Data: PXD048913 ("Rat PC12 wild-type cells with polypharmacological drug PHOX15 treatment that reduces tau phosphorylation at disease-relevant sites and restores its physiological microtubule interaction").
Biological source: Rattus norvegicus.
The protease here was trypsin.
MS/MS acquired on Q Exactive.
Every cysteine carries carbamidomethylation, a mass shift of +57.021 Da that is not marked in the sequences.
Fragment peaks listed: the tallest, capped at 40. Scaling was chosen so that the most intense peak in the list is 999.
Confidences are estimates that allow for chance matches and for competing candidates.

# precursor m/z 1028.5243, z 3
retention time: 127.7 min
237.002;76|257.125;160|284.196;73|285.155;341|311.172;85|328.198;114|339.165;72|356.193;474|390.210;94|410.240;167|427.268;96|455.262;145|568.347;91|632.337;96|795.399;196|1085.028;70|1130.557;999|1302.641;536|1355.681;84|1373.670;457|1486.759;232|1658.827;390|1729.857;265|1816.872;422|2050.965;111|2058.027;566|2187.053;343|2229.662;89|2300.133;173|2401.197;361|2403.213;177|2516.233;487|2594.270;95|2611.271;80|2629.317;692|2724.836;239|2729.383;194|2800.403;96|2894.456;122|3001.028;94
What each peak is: y4 at 390.210 | y6 +LE at 632.337 | y7 +Y at 795.399 | y10 +PTH at 1130.557 | y12 +TA at 1302.641 | y13 +A at 1373.670 | y14 +L at 1486.759 | y16 +GD at 1658.827 | y17 +A at 1729.857 | y18 +S at 1816.872 | y21 +GAL at 2058.027 | y22 +E at 2187.053 | y23 +L at 2300.133 | y24 +T at 2401.197 | y25 +D at 2516.233 | y26 +L at 2629.317 | b3 +VGQ at 285.155 | b4 +A at 356.193 | b5 +V at 455.262 | b6 +L at 568.347 | y13-H2O at 1355.681 | y22-H2O^2 at 1085.028 | y26-H2O at 2611.271 | b4-NH3 at 339.165 | a4 at 328.198 | a5 at 427.268 | internal GQA at 257.125 | internal AVL at 284.196
Plausible peptides:
1. VGQAVLDTLEGALSAGDLATAPTHYLEAGSR, 0.99
Theoretical neutral mass: 3082.5571 Da | Error: -2.0 ppm | Share of listed intensity explained: 84% | Bond coverage: 18 of 30 | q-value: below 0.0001 | Protein: Tubulin polyglutamylase complex subunit 1 (Tpgs1, D4A463) | Position in protein: 229-259 | Protein's organism: Rattus norvegicus